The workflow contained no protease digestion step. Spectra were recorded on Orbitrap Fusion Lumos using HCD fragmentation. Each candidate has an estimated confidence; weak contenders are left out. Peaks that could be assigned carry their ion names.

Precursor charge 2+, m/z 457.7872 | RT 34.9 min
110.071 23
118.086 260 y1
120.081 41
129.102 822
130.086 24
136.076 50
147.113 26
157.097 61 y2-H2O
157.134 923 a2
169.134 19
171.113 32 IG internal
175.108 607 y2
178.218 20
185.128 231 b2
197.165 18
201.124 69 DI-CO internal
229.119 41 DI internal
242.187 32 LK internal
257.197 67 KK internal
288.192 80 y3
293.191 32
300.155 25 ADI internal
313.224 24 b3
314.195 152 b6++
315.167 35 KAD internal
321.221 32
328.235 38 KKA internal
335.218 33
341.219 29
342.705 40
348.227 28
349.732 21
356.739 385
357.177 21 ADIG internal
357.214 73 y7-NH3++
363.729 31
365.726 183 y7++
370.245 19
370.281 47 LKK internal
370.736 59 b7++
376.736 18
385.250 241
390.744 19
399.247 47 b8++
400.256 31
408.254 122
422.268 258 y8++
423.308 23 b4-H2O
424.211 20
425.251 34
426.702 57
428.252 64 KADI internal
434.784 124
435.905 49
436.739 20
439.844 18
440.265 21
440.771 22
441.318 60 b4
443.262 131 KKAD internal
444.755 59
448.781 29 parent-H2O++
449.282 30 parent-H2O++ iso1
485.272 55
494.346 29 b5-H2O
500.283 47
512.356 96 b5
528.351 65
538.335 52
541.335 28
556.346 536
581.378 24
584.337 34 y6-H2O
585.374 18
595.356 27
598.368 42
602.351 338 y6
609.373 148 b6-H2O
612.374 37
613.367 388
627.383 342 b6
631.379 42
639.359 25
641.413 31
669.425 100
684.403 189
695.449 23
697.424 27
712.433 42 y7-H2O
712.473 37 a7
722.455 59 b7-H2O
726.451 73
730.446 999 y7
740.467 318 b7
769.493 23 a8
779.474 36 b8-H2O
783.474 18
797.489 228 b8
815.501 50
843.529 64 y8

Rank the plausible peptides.
ALKKADIGV
Reliability: secure